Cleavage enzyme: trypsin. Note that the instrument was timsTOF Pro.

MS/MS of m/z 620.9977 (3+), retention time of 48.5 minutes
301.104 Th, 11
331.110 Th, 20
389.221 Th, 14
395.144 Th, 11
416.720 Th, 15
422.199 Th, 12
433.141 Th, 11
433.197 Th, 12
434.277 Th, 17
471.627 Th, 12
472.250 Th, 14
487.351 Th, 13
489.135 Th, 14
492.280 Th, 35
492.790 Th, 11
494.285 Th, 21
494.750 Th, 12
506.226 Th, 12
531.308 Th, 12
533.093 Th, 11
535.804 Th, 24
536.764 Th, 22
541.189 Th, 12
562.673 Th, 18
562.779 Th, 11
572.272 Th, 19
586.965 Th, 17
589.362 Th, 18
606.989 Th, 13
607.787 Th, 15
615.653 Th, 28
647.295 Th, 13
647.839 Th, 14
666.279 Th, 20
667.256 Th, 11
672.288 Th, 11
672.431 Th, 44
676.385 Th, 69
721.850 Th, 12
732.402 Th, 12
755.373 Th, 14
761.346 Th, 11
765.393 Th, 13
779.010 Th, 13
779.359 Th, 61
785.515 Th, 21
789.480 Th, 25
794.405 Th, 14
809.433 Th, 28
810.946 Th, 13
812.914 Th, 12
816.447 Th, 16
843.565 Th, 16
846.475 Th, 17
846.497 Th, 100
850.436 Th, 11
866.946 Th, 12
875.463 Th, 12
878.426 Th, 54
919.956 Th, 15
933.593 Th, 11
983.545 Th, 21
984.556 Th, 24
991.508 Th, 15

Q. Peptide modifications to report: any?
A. Nope.

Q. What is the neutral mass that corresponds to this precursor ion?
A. 1859.971 Da, where the mass equals 3 times (m/z − 1.00728).

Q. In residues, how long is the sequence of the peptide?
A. The peptide has 17 residues.

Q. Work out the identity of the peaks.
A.
846.497 y8
676.385 y6
878.426 b8
492.280 y9 2+
809.433 y15 2+
789.480 y7
984.556 y9 13C
536.764 b10 2+
983.545 y9
589.362 y5
732.402 y13 2+
721.850 b14-H2O 2+
866.946 y16 2+
850.436 a8

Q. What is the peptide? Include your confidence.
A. KDGPLGFYHGLSSTLLR (99%)

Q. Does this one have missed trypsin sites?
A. 1, after K1.